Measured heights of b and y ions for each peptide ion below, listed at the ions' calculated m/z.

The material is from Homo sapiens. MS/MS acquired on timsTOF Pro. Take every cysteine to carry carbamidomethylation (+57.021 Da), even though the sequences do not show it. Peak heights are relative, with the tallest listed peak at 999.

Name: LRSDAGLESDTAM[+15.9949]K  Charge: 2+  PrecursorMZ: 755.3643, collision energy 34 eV
294.148  561 [y2+]
365.185  999 [y3+]
466.233  596 [y4+]
472.251  456 [b4+]
600.310  552 [b6+]
713.394  614 [b7+]
797.335  570 [y7+]
842.437  403 [b8+]
1044.496  508 [b10+]
1153.504  412 [y11+]
1216.580  254 [b12+]
1363.616  526 [b13+]

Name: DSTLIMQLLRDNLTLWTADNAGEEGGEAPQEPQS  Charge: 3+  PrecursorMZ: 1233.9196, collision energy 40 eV
331.161  604 [y3+]
530.282  510 [b5+]
685.315  604 [y6+]
756.352  367 [y7+]
807.930  345 [b14++]
864.472  834 [b15++]
957.511  999 [b16++]
1015.549  510 [b9+]
1385.582  424 [y14+]

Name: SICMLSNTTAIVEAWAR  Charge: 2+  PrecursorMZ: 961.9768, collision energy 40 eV
361.154  999 [b3+]
432.235  594 [y3+]
503.272  547 [y4+]
632.315  443 [y5+]
731.383  905 [y6+]
806.354  726 [b7+]
844.468  679 [y7+]
915.505  443 [y8+]
1079.486  122 [b10+]
1192.570  801 [b11+]
1291.638  631 [b12+]